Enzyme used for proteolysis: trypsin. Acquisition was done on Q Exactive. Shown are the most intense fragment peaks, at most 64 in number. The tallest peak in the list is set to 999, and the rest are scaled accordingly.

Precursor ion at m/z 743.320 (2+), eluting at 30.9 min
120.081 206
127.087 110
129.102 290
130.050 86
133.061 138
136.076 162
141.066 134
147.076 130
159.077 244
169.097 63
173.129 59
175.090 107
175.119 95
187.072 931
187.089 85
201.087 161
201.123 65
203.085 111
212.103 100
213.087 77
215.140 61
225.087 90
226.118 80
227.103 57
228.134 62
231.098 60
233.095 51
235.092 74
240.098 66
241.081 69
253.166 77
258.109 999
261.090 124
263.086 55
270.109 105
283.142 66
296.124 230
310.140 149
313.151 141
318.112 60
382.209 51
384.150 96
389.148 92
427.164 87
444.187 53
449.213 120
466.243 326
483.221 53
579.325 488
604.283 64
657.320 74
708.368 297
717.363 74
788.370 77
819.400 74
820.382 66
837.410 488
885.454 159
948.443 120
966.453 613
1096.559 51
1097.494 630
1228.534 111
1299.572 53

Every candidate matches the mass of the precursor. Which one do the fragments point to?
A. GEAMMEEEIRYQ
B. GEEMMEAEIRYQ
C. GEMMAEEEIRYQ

Answer A: GEAMMEEEIRYQ.

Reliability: 99%
Peak identities:
b3 258.109
b2 187.072
y8 1097.494
y7 966.453
y4 579.325
y6 837.410
y3 466.243
y5 708.368
a2 159.077
immonium Y 136.076
internal EA 201.087
y2 310.140
y1 147.076
internal ME 261.090
y7-H2O 948.443
y3-NH3 449.213
y9 1228.534
internal AM 203.085
internal AM-CO 175.090
b4 389.148
y1-NH3 130.050
internal MM-CO 235.092
y6-H2O 819.400
y6-NH3 820.382
b3-H2O 240.098
internal MM 263.086
y10 1299.572
internal ME-CO 233.095